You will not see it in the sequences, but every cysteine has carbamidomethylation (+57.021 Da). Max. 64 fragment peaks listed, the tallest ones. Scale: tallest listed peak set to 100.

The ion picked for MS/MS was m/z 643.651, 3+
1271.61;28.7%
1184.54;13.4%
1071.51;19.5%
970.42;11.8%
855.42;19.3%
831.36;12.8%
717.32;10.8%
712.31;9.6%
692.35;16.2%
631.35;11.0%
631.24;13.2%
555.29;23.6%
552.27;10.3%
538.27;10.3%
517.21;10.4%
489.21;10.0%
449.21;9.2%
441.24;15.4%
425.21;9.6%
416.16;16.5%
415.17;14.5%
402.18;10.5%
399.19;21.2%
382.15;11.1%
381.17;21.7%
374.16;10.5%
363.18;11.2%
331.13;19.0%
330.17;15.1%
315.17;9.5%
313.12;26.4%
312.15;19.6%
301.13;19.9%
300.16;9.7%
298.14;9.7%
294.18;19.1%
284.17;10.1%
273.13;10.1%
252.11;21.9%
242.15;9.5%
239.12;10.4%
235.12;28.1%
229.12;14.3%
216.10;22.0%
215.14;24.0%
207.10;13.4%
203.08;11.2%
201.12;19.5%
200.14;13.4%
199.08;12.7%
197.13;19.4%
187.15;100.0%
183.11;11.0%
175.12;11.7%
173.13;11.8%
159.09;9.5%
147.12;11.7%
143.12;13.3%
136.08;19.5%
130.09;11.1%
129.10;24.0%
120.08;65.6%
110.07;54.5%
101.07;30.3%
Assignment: TLDSQISLTDYHNFFK
Reliability: 99%
Chemical formula: C88H129N21O28
Calculated mass: 1927.9316 Da
Intensity explained: 58%
Backbone bonds with an ion: 10 of 15
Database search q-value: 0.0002
Protein match: Lipophilin CP (LOC100009480, Q9GK62)
Species: Oryctolagus cuniculus
Stretches of unproven order: T1-L2, S4-I6, S7-T9
Matched peaks:
| m/z | ion |
|---|---|
| 147.12 | y1+ |
| 294.18 | y2+ |
| 441.24 | y3+ |
| 555.29 | y4+ |
| 692.35 | y5+ |
| 855.42 | y6+ |
| 970.42 | y7+ |
| 1271.61 | y10+ |
| 215.14 | b2+ |
| 330.17 | b3+ |
| 129.10 | y1-H2O+ |
| 130.09 | y1-NH3+ |
| 538.27 | y4-NH3+ |
| 197.13 | b2-H2O+ |
| 312.15 | b3-H2O+ |
| 399.19 | b4-H2O+ |
| 187.15 | a2+ |
| 173.13 | int(IS-CO) |
| 183.11 | int(IS-H2O) |
| 201.12 | int(IS) |
| 216.10 | int(SQ) |
| 229.12 | int(LD) |
| 242.15 | int(QI) |
| 415.17 | int(YHN) |
| 101.07 | immonium Q |
| 110.07 | immonium H |
| 120.08 | immonium F |
| 136.08 | immonium Y |

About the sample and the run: Material from Oryctolagus cuniculus cuniculus was analysed. Experimental condition: strain: paternal line R; material: spermatozoa. The digest was prepared with trypsin. Mass spectrometer: TripleTOF 5600.